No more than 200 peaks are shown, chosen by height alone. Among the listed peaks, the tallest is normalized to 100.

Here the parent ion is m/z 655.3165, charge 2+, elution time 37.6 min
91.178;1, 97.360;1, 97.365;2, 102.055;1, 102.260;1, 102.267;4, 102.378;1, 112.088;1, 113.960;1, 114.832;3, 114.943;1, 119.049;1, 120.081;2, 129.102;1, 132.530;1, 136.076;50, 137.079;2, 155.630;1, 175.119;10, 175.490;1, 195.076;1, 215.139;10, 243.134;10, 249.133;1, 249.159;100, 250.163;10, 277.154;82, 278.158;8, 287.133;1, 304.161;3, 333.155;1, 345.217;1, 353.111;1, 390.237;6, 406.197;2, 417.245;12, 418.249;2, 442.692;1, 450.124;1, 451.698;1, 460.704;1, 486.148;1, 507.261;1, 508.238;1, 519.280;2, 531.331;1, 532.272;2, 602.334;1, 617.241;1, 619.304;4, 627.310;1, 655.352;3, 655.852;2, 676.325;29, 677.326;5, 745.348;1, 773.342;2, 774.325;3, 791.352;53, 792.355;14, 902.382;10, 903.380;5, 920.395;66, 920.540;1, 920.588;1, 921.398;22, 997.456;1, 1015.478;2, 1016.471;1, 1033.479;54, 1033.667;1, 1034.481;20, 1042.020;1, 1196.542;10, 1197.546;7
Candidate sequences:
1) IYIEDGSDIER (prob. 0.99)
Formula: C56H88N14O22
Error: -1.0 ppm
Share of listed intensity explained: 94%
Backbone bonds with an ion: 10 of 10
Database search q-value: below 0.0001
Source protein: Succinate--CoA ligase [ADP-forming] subunit beta (sucC, A1AZH7)
Protein positions: 106-116
Species: Paracoccus denitrificans
Measured neutral mass: 1308.618 Da
Peak identities: immonium E (102.055), immonium R-17 (112.088), immonium Y (136.076), immonium Y isotope (137.079), y(1) (175.119), int IE-28 (215.139), int IE (243.134), a(2) (249.159), a(2) isotope (250.163), b(2) (277.154), b(2) isotope (278.158), y(2)-17 (287.133), y(2) (304.161), b(3) (390.237), int YIE (406.197), y(3) (417.245), y(3) isotope (418.249), y(8)-18^2 (451.698), y(8)^2 (460.704), y(9)-18^2 (508.238), b(4) (519.280), y(4) (532.272), y(5) (619.304), y(6) (676.325), y(6) isotope (677.326), y(7)-18 (773.342), y(7)-17 (774.325), y(7) (791.352), y(7) isotope (792.355), y(8)-18 (902.382), y(8)-18 isotope (903.380), y(8) (920.395), y(8) isotope (921.398), y(9) (1033.479), y(9) isotope (1034.481), y(10) (1196.542), y(10) isotope (1197.546)

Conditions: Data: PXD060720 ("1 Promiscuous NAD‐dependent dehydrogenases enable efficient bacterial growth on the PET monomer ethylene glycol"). Material from Paracoccus denitrificans SD1 was analysed. Conditions of this sample: material: cells. Proteins were proteolysed with trypsin. Fragment spectra were generated by HCD and measured on Orbitrap Exploris 480.